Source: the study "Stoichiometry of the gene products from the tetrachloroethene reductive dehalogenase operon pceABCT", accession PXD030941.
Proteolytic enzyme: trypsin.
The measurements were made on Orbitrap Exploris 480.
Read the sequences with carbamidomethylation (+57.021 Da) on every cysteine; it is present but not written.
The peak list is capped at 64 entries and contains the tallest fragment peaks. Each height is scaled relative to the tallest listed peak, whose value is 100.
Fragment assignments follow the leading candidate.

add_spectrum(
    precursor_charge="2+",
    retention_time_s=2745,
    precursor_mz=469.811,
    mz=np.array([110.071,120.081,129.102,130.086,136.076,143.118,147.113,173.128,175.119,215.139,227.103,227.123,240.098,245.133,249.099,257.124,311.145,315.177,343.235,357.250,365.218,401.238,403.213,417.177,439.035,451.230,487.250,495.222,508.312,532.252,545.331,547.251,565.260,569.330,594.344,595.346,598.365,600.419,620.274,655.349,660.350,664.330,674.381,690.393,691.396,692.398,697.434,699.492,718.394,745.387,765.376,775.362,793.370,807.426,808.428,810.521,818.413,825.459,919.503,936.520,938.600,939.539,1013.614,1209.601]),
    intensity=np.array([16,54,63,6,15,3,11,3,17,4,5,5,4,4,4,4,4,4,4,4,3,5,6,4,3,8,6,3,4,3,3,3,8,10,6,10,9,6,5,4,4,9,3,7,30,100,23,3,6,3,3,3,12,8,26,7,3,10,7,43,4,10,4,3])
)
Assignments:
175.12 y_1 +R
598.37 y_6
697.43 y_7 +V
810.52 y_8 +I
Proposed peptide: KIVGGVIPR - likely, 75%
Neutral mass: 937.607 Da